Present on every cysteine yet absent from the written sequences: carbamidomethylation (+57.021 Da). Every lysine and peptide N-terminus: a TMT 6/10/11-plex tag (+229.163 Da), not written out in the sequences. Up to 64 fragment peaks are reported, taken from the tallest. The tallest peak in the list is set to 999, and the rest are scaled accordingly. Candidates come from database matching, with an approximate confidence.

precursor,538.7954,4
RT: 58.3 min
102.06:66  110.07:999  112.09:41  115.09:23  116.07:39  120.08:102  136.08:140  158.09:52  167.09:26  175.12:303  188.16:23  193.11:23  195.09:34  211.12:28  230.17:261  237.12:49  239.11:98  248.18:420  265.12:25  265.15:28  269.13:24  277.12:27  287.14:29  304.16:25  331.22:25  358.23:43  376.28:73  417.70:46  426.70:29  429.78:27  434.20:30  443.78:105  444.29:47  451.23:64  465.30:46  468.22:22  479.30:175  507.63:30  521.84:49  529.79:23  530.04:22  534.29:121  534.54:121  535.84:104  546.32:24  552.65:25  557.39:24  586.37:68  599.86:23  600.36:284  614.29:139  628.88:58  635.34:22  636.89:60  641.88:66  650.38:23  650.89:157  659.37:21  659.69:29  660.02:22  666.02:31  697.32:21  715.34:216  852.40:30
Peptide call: QNGKALETHTYFER
Probability: 99%
Mods: only the fixed ones
Precursor error: +2.2 ppm
Matched intensity: 74%
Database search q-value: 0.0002
Precursor neutral mass: 2151.152 Da
Order not shown by the fragments: N2-K4
Peak identities:
102.06:66[E immonium]  110.07:999[H immonium]  112.09:41[R-NH3 immonium]  115.09:23[none]  116.07:39[none]  120.08:102[F immonium]  136.08:140[Y immonium]  158.09:52[y1-NH3]  167.09:26[none]  175.12:303[y1]  188.16:23[none]  193.11:23[none]  195.09:34[none]  211.12:28[int. TH-CO]  230.17:261[cleaved tag]  237.12:49[int. TY-CO]  239.11:98[int. TH]  248.18:420[none]  265.12:25[int. TY]  265.15:28[none]  269.13:24[none]  277.12:27[int. FE]  287.14:29[y2-NH3]  304.16:25[y2]  331.22:25[none]  358.23:43[b1]  376.28:73[none]  417.70:46[y6-H2O(2+)]  426.70:29[y6(2+)]  429.78:27[none]  434.20:30[y3-NH3]  443.78:105[b4(2+)]  444.29:47[none]  451.23:64[y3]  465.30:46[none]  468.22:22[y7-H2O(2+)]  479.30:175[b5(2+)]  507.63:30[none]  521.84:49[none]  529.79:23[none]  530.04:22[none]  534.29:121[precursor-H2O(4+)]  534.54:121[precursor-NH3(4+)]  535.84:104[b6(2+)]  546.32:24[none]  552.65:25[none]  557.39:24[none]  586.37:68[none]  599.86:23[none]  600.36:284[b7(2+)]  614.29:139[y4]  628.88:58[none]  635.34:22[none]  636.89:60[none]  641.88:66[b8-H2O(2+)]  650.38:23[none]  650.89:157[b8(2+)]  659.37:21[none]  659.69:29[none]  660.02:22[b13(3+)]  666.02:31[none]  697.32:21[none]  715.34:216[y5]  852.40:30[y6]

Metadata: The sample derives from Bos taurus. BCA protein assay; 35 µg protein reduced (DTT), alkylated (IAA), acetone-precipitated, trypsin-digested; TMT sixplex labelling with pooled internal standard; DDA LC-MS/MS on Q Exactive. Sample conditions: material: serum. For digestion, trypsin was used. Instrument for these spectra: Q Exactive.